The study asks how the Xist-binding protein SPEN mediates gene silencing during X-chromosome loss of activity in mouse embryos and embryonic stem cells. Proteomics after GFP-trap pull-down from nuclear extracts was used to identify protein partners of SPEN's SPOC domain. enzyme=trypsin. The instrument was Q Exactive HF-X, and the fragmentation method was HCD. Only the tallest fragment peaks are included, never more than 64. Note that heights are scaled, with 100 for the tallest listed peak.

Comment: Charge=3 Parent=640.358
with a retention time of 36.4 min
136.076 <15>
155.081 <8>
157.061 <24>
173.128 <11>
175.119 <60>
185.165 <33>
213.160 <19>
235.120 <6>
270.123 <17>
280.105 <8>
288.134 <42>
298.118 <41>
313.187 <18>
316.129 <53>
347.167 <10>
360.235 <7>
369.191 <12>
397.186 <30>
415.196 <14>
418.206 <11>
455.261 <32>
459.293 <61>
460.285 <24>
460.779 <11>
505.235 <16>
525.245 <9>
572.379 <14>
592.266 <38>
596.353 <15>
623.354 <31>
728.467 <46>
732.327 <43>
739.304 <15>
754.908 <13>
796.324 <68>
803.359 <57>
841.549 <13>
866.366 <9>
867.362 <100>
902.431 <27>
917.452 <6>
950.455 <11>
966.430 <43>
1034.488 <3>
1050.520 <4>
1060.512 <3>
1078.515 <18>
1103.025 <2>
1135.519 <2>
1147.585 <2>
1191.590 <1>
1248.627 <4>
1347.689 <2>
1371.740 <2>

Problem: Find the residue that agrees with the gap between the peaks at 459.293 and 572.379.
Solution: The difference is 113.086, which corresponds to leucine or isoleucine (L/I), residue mass 113.084.

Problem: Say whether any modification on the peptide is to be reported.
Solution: None to report.

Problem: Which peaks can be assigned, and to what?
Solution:
459.293	y4
728.467	y7
185.165	a2
213.160	b2
1078.515	b10
313.187	internal PSK
572.379	y5
841.549	y8
754.908	y14++
950.455	b9
1248.627	b12
1050.520	a10
1060.512	b10-H2O
1371.740	y13
1347.689	b13
1191.590	b11

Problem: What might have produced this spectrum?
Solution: LVTPHGESEQIGVIPSKK
Match probability: 0.99

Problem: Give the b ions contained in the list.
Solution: b2, b9, b10, b11, b12 and b13.

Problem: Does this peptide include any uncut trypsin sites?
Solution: The chain stayed uncut after K17, which makes 1.

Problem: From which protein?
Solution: Disks large homolog 3 (Dlg3, P70175), residues 566 to 583.

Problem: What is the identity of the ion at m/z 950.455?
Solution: Peak at m/z 950.455, assigned b9: the first 9 residues (LVTPHGESE), charge 1+.